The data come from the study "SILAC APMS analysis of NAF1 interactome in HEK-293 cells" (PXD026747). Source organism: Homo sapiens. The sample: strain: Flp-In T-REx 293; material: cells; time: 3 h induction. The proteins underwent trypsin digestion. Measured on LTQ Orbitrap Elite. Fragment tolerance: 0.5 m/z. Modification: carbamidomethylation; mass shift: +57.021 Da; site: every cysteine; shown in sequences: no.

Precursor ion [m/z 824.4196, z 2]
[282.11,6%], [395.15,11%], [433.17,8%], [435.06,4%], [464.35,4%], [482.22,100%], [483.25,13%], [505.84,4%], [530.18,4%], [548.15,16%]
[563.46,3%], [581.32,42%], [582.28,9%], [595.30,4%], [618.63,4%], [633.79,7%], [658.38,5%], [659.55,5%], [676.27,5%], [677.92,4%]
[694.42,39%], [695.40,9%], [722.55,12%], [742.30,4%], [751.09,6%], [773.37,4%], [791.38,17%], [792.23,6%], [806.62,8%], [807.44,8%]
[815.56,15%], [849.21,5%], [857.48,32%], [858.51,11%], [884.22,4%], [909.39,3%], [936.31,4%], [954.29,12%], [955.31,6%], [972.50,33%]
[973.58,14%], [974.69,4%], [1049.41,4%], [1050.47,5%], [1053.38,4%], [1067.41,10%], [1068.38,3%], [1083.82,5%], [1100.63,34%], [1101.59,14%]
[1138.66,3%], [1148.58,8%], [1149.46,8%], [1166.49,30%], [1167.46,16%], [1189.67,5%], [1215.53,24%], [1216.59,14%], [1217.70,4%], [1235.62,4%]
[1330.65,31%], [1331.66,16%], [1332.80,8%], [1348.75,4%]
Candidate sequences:
1. FGIDDQDYLVSLTR[Label:13C(6)], 99%
Molecular formula: C67[13C]6H112N18O25 | Theoretical neutral mass: 1646.8247 Da | Precursor mass error: -0.1 ppm | Intensity explained: 86% | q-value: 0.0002 | Species: Homo sapiens | Neutral mass: 1646.825 Da | Order not fixed by the main ion series: T13-R14
Interpreted peaks:
282.11,y2
395.15,y3
433.17,b4
482.22,y4
483.25,y4 M+1
530.18,b5-H2O
548.15,b5
581.32,y5
582.28,y5 M+1
658.38,b6-H2O
676.27,b6
694.42,y6
695.40,y6 M+1
722.55,y12²⁺
751.09,y13²⁺
773.37,b7-H2O
791.38,b7
792.23,b7 M+1
815.56,precursor-H2O²⁺
857.48,y7
858.51,y7 M+1
936.31,b8-H2O
954.29,b8
955.31,b8 M+1
972.50,y8
973.58,y8 M+1
1049.41,b9-H2O
1050.47,b9-NH3
1067.41,b9
1068.38,b9 M+1
1100.63,y9
1101.59,y9 M+1
1148.58,b10-H2O
1149.46,b10-NH3
1166.49,b10
1167.46,b10 M+1
1215.53,y10
1216.59,y10 M+1
1235.62,b11-H2O
1330.65,y11
1331.66,y11 M+1